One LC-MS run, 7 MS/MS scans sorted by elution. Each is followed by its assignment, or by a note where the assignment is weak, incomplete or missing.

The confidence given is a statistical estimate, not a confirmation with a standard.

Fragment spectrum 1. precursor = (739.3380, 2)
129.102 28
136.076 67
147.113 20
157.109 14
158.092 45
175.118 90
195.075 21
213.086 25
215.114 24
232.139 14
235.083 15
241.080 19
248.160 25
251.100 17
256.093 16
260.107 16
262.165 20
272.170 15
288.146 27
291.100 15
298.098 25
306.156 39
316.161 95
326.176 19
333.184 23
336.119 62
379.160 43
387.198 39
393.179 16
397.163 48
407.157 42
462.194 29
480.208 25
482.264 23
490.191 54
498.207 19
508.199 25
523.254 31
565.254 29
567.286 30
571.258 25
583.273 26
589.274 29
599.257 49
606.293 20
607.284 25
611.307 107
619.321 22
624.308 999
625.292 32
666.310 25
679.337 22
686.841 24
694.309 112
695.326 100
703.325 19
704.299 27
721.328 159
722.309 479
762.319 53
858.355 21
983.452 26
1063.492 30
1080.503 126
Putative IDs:
#1 VC[Carbamidomethyl]HPSYNHYATK at M+1, 80%
What each peak is:
129.102 28 "y(1)-H2O"
136.076 67 "immonium Y"
147.113 20 "y(1)"
157.109 14 "n/a"
158.092 45 "n/a"
175.118 90 "n/a"
195.075 21 "n/a"
213.086 25 "n/a"
215.114 24 "n/a"
232.139 14 "n/a"
235.083 15 "n/a"
241.080 19 "n/a"
248.160 25 "y(2)"
251.100 17 "n/a"
256.093 16 "n/a"
260.107 16 "b(2)"
262.165 20 "n/a"
272.170 15 "n/a"
288.146 27 "n/a"
291.100 15 "n/a"
298.098 25 "n/a"
306.156 39 "n/a"
316.161 95 "n/a"
326.176 19 "n/a"
333.184 23 "n/a"
336.119 62 "n/a"
379.160 43 "b(3)-H2O"
387.198 39 "n/a"
393.179 16 "n/a"
397.163 48 "b(3)"
407.157 42 "n/a"
462.194 29 "n/a"
480.208 25 "n/a"
482.264 23 "y(4)"
490.191 54 "n/a"
498.207 19 "b(8)^2+"
508.199 25 "n/a"
523.254 31 "n/a"
565.254 29 "n/a"
567.286 30 "n/a"
571.258 25 "n/a"
583.273 26 "n/a"
589.274 29 "n/a"
599.257 49 "n/a"
606.293 20 "n/a"
607.284 25 "n/a"
611.307 107 "n/a"
619.321 22 "y(5)"
624.308 999 "n/a"
625.292 32 "n/a"
666.310 25 "n/a"
679.337 22 "n/a"
686.841 24 "n/a"
694.309 112 "n/a"
695.326 100 "n/a"
703.325 19 "n/a"
704.299 27 "n/a"
721.328 159 "n/a"
722.309 479 "n/a"
762.319 53 "n/a"
858.355 21 "b(7)"
983.452 26 "y(8)"
1063.492 30 "y(9)-NH3"
1080.503 126 "y(9)"

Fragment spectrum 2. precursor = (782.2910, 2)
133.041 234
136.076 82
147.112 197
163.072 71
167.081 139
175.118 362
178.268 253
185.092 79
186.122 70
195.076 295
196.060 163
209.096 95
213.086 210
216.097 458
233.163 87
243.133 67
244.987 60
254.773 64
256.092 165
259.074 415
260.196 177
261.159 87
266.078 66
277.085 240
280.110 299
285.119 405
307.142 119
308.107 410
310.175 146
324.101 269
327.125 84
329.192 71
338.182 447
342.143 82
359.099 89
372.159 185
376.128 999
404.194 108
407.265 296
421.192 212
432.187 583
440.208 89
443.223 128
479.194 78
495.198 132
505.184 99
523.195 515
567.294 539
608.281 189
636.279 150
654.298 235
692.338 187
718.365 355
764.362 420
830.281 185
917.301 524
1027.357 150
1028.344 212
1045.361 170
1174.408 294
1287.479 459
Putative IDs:
#1 EM[Oxidation]LEQSGSNEEEGS and a sodium ion in place of a proton (+21.982 Da), position not fixed by the fragments, 40%
What each peak is:
133.041 234 "n/a"
136.076 82 "n/a"
147.112 197 "n/a"
163.072 71 "y(2)"
167.081 139 "n/a"
175.118 362 "n/a"
178.268 253 "n/a"
185.092 79 "n/a"
186.122 70 "n/a"
195.076 295 "n/a"
196.060 163 "n/a"
209.096 95 "n/a"
213.086 210 "b(2)-CH4SO"
216.097 458 "n/a"
233.163 87 "n/a"
243.133 67 "n/a"
244.987 60 "n/a"
254.773 64 "n/a"
256.092 165 "n/a"
259.074 415 "b(2)-H2O"
260.196 177 "n/a"
261.159 87 "n/a"
266.078 66 "n/a"
277.085 240 "b(2)"
280.110 299 "n/a"
285.119 405 "n/a"
307.142 119 "n/a"
308.107 410 "n/a"
310.175 146 "n/a"
324.101 269 "n/a"
327.125 84 "n/a"
329.192 71 "n/a"
338.182 447 "n/a"
342.143 82 "n/a"
359.099 89 "n/a"
372.159 185 "b(3)-H2O"
376.128 999 "n/a"
404.194 108 "n/a"
407.265 296 "n/a"
421.192 212 "n/a"
432.187 583 "n/a"
440.208 89 "n/a"
443.223 128 "n/a"
479.194 78 "n/a"
495.198 132 "n/a"
505.184 99 "n/a"
523.195 515 "n/a"
567.294 539 "n/a"
608.281 189 "n/a"
636.279 150 "n/a"
654.298 235 "n/a"
692.338 187 "n/a"
718.365 355 "n/a"
764.362 420 "n/a"
830.281 185 "y(8)"
917.301 524 "y(9)"
1027.357 150 "y(10)-H2O"
1028.344 212 "y(10)-NH3"
1045.361 170 "y(10)"
1174.408 294 "y(11)"
1287.479 459 "y(12)"

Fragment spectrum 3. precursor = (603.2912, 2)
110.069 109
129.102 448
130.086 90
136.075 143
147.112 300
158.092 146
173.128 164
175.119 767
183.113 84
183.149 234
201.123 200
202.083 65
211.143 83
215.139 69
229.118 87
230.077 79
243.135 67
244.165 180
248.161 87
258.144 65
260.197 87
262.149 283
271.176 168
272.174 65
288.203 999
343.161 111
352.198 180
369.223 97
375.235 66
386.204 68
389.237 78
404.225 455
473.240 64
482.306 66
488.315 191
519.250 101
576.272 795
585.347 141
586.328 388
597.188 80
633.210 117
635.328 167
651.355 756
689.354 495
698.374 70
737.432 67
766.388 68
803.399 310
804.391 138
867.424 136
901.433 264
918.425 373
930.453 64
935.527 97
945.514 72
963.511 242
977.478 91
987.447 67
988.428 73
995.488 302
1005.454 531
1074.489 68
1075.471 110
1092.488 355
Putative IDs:
#1 LSSN[Deamidated]NIGDTGAR, 65%
#2 LSSNN[Deamidated]IGDTGAR, 30%
The fragments leave the site open.
What each peak is for the first candidate:
110.069 109 "n/a"
129.102 448 "n/a"
130.086 90 "n/a"
136.075 143 "n/a"
147.112 300 "n/a"
158.092 146 "y(1)-NH3"
173.128 164 "a(2)"
175.119 767 "y(1)"
183.113 84 "b(2)-H2O"
183.149 234 "n/a"
201.123 200 "b(2)"
202.083 65 "n/a"
211.143 83 "n/a"
215.139 69 "n/a"
229.118 87 "n/a"
230.077 79 "n/a"
243.135 67 "n/a"
244.165 180 "n/a"
248.161 87 "n/a"
258.144 65 "n/a"
260.197 87 "n/a"
262.149 283 "n/a"
271.176 168 "n/a"
272.174 65 "n/a"
288.203 999 "n/a"
343.161 111 "internal-N[Deamidated]NI"
352.198 180 "n/a"
369.223 97 "n/a"
375.235 66 "n/a"
386.204 68 "n/a"
389.237 78 "n/a"
404.225 455 "y(4)"
473.240 64 "n/a"
482.306 66 "n/a"
488.315 191 "n/a"
519.250 101 "y(5)"
576.272 795 "y(6)"
585.347 141 "n/a"
586.328 388 "n/a"
597.188 80 "n/a"
633.210 117 "n/a"
635.328 167 "n/a"
651.355 756 "n/a"
689.354 495 "y(7)"
698.374 70 "n/a"
737.432 67 "n/a"
766.388 68 "n/a"
803.399 310 "y(8)"
804.391 138 "n/a"
867.424 136 "n/a"
901.433 264 "n/a"
918.425 373 "y(9)"
930.453 64 "n/a"
935.527 97 "n/a"
945.514 72 "n/a"
963.511 242 "n/a"
977.478 91 "n/a"
987.447 67 "y(10)-H2O"
988.428 73 "y(10)-NH3"
995.488 302 "n/a"
1005.454 531 "y(10)"
1074.489 68 "n/a"
1075.471 110 "y(11)-NH3"
1092.488 355 "y(11)"

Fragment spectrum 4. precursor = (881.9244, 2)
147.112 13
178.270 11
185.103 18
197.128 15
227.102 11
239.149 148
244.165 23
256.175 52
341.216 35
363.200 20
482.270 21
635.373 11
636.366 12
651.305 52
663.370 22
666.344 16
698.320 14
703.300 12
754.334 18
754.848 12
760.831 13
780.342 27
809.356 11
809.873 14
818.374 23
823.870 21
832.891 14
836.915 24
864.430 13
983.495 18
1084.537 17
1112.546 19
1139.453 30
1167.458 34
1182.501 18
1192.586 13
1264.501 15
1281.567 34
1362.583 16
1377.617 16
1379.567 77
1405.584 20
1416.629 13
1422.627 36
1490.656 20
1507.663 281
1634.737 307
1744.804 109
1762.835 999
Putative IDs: unknown

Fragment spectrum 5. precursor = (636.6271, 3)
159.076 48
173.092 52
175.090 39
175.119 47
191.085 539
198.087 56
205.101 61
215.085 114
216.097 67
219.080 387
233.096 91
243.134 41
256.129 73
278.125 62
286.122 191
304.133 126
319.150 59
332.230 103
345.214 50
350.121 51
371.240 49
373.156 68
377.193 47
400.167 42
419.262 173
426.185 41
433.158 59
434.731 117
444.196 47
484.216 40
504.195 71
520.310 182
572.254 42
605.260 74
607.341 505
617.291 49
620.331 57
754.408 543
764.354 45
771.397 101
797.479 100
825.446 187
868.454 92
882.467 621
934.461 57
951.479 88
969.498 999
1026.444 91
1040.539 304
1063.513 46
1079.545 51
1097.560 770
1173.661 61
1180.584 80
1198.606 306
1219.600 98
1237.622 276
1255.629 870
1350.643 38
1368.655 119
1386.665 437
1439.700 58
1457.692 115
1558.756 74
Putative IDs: no confident match

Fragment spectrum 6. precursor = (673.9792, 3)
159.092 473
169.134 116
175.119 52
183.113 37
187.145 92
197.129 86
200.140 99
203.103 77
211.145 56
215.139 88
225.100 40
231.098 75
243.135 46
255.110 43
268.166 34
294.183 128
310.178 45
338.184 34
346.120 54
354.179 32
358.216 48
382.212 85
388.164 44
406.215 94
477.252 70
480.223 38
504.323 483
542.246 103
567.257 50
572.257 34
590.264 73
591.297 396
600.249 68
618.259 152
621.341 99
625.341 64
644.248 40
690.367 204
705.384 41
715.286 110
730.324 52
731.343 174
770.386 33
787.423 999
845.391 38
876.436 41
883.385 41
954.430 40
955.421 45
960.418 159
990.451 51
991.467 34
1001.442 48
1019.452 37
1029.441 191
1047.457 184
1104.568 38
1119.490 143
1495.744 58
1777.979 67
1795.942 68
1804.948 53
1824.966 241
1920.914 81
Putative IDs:
#1 TEYSHISD[Carbamidomethyl]GWPVNAC[Carbamidomethyl]VK, 70%
What each peak is:
159.092 473 "immonium W"
169.134 116 "internal-PV-CO"
175.119 52 "n/a"
183.113 37 "n/a"
187.145 92 "n/a"
197.129 86 "internal-PV"
200.140 99 "n/a"
203.103 77 "a(2)"
211.145 56 "n/a"
215.139 88 "n/a"
225.100 40 "internal-SH"
231.098 75 "b(2)"
243.135 46 "n/a"
255.110 43 "n/a"
268.166 34 "n/a"
294.183 128 "n/a"
310.178 45 "n/a"
338.184 34 "internal-SHI"
346.120 54 "internal-NAC[Carbamidomethyl]"
354.179 32 "n/a"
358.216 48 "n/a"
382.212 85 "internal-PVNA"
388.164 44 "internal-YSH"
406.215 94 "y(3)"
477.252 70 "y(4)"
480.223 38 "n/a"
504.323 483 "n/a"
542.246 103 "internal-PVNAC[Carbamidomethyl]"
567.257 50 "n/a"
572.257 34 "n/a"
590.264 73 "a(5)"
591.297 396 "y(5)"
600.249 68 "b(5)-H2O"
618.259 152 "b(5)"
621.341 99 "n/a"
625.341 64 "n/a"
644.248 40 "n/a"
690.367 204 "y(6)"
705.384 41 "n/a"
715.286 110 "n/a"
730.324 52 "n/a"
731.343 174 "b(6)"
770.386 33 "y(13)^2+"
787.423 999 "y(7)"
845.391 38 "n/a"
876.436 41 "n/a"
883.385 41 "n/a"
954.430 40 "n/a"
955.421 45 "n/a"
960.418 159 "n/a"
990.451 51 "n/a"
991.467 34 "n/a"
1001.442 48 "n/a"
1019.452 37 "a(9)"
1029.441 191 "b(9)-H2O"
1047.457 184 "b(9)"
1104.568 38 "n/a"
1119.490 143 "n/a"
1495.744 58 "n/a"
1777.979 67 "n/a"
1795.942 68 "n/a"
1804.948 53 "n/a"
1824.966 241 "n/a"
1920.914 81 "n/a"

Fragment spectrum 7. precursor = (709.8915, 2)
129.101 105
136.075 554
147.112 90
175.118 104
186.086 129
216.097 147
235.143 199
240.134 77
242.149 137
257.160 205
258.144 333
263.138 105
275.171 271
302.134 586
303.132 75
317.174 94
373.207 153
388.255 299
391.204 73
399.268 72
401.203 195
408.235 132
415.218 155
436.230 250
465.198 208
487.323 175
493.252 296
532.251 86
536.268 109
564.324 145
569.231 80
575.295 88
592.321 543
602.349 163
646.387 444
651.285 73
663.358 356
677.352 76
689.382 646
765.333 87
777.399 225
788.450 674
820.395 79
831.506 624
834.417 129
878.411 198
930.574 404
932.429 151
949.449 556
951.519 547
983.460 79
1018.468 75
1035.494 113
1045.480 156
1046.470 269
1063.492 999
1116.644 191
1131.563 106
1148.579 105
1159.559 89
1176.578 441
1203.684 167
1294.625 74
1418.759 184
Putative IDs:
#1 TNSWVK[Carbamidomethyl]GLTSLR, 75%
What each peak is:
129.101 105 "n/a"
136.075 554 "n/a"
147.112 90 "n/a"
175.118 104 "y(1)"
186.086 129 "n/a"
216.097 147 "b(2)"
235.143 199 "n/a"
240.134 77 "n/a"
242.149 137 "n/a"
257.160 205 "n/a"
258.144 333 "n/a"
263.138 105 "n/a"
275.171 271 "n/a"
302.134 586 "n/a"
303.132 75 "b(3)"
317.174 94 "n/a"
373.207 153 "n/a"
388.255 299 "n/a"
391.204 73 "n/a"
399.268 72 "n/a"
401.203 195 "n/a"
408.235 132 "n/a"
415.218 155 "n/a"
436.230 250 "n/a"
465.198 208 "n/a"
487.323 175 "n/a"
493.252 296 "n/a"
532.251 86 "n/a"
536.268 109 "n/a"
564.324 145 "n/a"
569.231 80 "n/a"
575.295 88 "n/a"
592.321 543 "n/a"
602.349 163 "y(10)^2+"
646.387 444 "y(6)"
651.285 73 "n/a"
663.358 356 "n/a"
677.352 76 "n/a"
689.382 646 "n/a"
765.333 87 "n/a"
777.399 225 "n/a"
788.450 674 "n/a"
820.395 79 "n/a"
831.506 624 "y(7)"
834.417 129 "n/a"
878.411 198 "n/a"
930.574 404 "y(8)"
932.429 151 "n/a"
949.449 556 "n/a"
951.519 547 "n/a"
983.460 79 "n/a"
1018.468 75 "n/a"
1035.494 113 "n/a"
1045.480 156 "n/a"
1046.470 269 "n/a"
1063.492 999 "n/a"
1116.644 191 "y(9)"
1131.563 106 "b(10)"
1148.579 105 "n/a"
1159.559 89 "n/a"
1176.578 441 "n/a"
1203.684 167 "y(10)"
1294.625 74 "n/a"
1418.759 184 "n/a"

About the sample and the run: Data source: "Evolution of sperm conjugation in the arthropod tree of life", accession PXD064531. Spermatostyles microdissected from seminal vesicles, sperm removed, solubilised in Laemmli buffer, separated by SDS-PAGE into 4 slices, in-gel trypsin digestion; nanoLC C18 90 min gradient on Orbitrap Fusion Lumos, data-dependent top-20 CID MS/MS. The sample: organism: Cuerna striata; material: spermatostyles (pooled from several males); extract: SDS-PAGE gel slice, in-gel tryptic digest; fraction: gel slice 3. The digesting enzyme was trypsin. Data acquired on Orbitrap Fusion Lumos.